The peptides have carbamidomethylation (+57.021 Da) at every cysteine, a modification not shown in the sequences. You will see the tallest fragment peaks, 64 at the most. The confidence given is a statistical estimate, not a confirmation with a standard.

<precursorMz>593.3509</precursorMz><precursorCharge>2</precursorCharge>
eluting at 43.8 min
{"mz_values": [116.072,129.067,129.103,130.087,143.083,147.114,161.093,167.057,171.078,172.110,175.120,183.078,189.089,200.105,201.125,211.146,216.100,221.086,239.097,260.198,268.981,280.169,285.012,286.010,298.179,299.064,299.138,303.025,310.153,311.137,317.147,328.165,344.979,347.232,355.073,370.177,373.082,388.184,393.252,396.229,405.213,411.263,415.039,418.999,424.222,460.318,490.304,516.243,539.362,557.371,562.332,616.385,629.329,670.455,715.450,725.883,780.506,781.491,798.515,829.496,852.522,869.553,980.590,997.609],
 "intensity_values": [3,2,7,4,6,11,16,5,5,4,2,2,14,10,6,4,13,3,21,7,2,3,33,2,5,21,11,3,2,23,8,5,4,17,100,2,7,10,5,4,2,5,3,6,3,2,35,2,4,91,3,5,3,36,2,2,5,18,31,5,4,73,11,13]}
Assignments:
y1	147.114
y2	260.198
y3	347.232
y4	460.318
y5	557.371
y6	670.455
y7	798.515
y8	869.553
y9	997.609
b2	189.089
b3	317.147
b4	388.184
b5	516.243
b6	629.329
y1-18	129.103
y1-17	130.087
y5-18	539.362
y7-18	780.506
y7-17	781.491
y8-17	852.522
y9-17	980.590
y9-18(2+)	490.304
b2-18	171.078
b3-18	299.138
b4-18	370.177
a2	161.093
QA-28 internal	172.110
QA internal	200.105
LS internal	201.125
LP internal	211.146
SQ internal	216.100
PLS-18 internal	280.169
PLS internal	298.179
QAQ internal	328.165
LPLS internal	411.263
Interpretation: TSQAQLPLSLK
Match confidence: 0.99
PTMs: none
Chemical formula: C52H92N14O17
Intensity explained: 64%
Bonds covered: 9 of 10
Taxon: Homo sapiens
Residues whose order the peaks leave open: T1-S2

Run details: The sample originates from Homo sapiens. For these spectra the fragmentation method was HCD.